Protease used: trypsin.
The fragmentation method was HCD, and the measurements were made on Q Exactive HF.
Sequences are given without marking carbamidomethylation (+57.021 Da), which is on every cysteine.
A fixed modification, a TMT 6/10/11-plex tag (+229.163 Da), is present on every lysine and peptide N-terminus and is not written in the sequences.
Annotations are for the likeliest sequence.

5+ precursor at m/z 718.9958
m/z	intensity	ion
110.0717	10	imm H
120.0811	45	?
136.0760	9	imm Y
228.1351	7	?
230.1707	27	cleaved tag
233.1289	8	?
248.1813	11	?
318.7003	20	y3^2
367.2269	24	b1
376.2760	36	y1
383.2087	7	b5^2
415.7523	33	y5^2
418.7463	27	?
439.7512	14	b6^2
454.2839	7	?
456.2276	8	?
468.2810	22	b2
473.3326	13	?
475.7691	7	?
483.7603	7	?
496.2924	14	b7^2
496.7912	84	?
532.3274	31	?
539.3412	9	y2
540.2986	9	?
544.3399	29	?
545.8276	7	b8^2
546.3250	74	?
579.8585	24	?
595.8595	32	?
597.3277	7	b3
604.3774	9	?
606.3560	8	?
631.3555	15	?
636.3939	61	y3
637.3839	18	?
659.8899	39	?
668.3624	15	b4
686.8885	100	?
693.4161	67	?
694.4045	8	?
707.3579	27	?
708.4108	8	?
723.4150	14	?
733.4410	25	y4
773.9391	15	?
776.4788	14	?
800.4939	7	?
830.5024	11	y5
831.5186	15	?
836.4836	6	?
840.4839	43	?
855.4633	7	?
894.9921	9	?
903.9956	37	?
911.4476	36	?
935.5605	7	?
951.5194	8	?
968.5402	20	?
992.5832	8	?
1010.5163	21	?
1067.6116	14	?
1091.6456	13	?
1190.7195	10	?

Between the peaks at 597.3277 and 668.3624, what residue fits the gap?
The gap is 71.0347, which matches alanine (A), residue mass 71.0371.

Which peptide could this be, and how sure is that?
1) HTEAPLLVVDKPLMEDSEGPGSPPPYK, 0.99

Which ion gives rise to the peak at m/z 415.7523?
Assignment for m/z 415.7523: y5^2, i.e. the last 5 residues (PPPYK), charge 2+.